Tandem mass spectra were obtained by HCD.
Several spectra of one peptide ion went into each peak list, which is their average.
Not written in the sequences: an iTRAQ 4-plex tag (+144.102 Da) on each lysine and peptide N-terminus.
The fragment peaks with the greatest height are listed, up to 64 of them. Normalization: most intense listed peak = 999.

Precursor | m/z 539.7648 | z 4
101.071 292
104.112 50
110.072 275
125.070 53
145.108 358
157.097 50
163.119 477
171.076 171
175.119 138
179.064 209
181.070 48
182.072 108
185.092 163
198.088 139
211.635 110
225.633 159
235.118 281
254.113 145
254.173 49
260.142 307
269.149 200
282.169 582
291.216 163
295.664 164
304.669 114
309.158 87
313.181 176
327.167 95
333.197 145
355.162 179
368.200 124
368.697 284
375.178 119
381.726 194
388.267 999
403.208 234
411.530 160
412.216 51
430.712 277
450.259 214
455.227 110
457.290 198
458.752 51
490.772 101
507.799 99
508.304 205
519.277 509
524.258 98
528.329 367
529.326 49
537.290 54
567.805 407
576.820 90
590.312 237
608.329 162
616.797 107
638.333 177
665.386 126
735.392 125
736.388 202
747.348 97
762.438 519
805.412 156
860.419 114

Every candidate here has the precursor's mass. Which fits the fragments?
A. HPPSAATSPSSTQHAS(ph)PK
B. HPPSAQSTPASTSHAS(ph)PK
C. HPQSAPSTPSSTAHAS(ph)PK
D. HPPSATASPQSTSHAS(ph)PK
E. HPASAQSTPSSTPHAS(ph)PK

HPASAQSTPSSTPHAS(ph)PK, listed as E. b and y ions matched to peaks: 3 for A, 4 for B, 5 for C, 5 for D and 16 for E.

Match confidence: confident
Identified fragments: 388.27 is y2 | 282.17 is b1 | 762.44 is y6-H3PO4 | 519.28 is b4-H2O | 567.81 is y10-H3PO4^2 | 528.33 is y4-H3PO4 | 145.11 is intact tag | 260.14 is b4-H2O^2 | 101.07 is imm. Q | 368.70 is b6^2 | 235.12 is internal PH | 430.71 is y6^2 | 110.07 is imm. H | 590.31 is b5-H2O | 403.21 is b7-H2O^2 | 450.26 is b3 | 736.39 is b6 | 269.15 is b4^2 | 457.29 is y3-H3PO4 | 381.73 is y6-H3PO4^2 | 295.66 is b5-H2O^2 | 291.22 is y1 | 185.09 is internal PS | 608.33 is b5 | 411.53 is y10^3 | 225.63 is b3^2 | 805.41 is b7-H2O | 333.20 is y5-H3PO4^2 | 665.39 is y5-H3PO4 | 304.67 is b5^2 | 860.42 is y6 | 455.23 is internal PASAQ | 616.80 is y10^2 | 327.17 is internal PASA | 537.29 is b4 | 412.22 is b7^2 | 157.10 is internal PS-CO | 254.17 is a1 | 529.33 is y4-H3PO4 M+1